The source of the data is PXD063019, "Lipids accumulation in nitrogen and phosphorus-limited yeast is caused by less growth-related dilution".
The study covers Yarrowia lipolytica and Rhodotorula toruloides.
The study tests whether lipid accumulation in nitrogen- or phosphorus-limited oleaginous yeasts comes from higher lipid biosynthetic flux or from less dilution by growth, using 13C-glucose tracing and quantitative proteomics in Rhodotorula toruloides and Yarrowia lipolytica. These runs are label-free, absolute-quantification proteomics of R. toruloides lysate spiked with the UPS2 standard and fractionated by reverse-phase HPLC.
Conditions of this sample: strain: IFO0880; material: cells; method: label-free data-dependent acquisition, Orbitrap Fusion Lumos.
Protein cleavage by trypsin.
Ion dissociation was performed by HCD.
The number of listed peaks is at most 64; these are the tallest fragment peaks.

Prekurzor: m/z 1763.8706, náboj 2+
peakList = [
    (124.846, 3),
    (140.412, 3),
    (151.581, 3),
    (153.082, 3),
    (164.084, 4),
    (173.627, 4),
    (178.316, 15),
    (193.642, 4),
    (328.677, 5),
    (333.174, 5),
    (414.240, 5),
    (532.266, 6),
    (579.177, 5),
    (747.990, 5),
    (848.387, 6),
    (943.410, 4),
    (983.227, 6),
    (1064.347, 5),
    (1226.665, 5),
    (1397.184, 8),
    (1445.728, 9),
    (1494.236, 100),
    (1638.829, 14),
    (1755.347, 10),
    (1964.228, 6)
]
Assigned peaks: 333.174 [y3] | 532.266 [y6] | 848.387 [y9] | 1226.665 [b13] | 1397.184 [y32++] | 1445.728 [y33++] | 1494.236 [y34++] | 1638.829 [y19] | 1755.347 [precursor-NH3++]
Best hit: GAPSNLPPPPNLAGSPGGYGSPPVGGAAGALGMQGAAGEK
P(correct): 60%
Runners-up: something unlisted - 40%